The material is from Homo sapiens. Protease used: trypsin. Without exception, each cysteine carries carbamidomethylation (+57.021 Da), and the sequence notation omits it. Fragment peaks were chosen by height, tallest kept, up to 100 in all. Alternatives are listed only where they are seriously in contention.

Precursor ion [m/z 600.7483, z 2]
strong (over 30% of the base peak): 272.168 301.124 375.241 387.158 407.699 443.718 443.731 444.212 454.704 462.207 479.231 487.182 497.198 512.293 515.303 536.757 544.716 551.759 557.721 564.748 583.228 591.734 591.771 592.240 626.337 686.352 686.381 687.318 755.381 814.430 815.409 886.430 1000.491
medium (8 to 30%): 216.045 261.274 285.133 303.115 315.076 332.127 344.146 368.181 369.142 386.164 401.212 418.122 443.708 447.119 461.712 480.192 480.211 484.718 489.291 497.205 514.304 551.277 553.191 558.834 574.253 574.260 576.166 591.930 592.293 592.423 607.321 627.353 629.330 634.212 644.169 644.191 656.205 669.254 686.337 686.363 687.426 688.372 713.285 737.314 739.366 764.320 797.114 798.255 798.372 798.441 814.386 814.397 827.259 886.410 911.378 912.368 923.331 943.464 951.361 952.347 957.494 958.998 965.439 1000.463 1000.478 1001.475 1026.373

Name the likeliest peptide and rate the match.
1. Y(+79.97)AMENHSLR (confident)

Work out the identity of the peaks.
- 592.240: prec-NH3 2+
- 755.381: y6
- 626.337: y5
- 479.231: y8 2+
- 375.241: y3
- 886.430: y7
- 591.734: prec-H2O 2+
- 512.293: y4
- 551.759: prec-H3PO4 2+
- 443.718: y7 2+
- 315.076: b2
- 418.122: a3
- 332.127: internal-AME
- 1026.373: b8
- 216.045: a1

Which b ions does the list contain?
b2 and b8.

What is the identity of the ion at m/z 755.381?
m/z 755.381 is due to y6, that is, the last 6 residues (ENHSLR), charge 1+.

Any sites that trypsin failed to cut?
Missed sites: 0.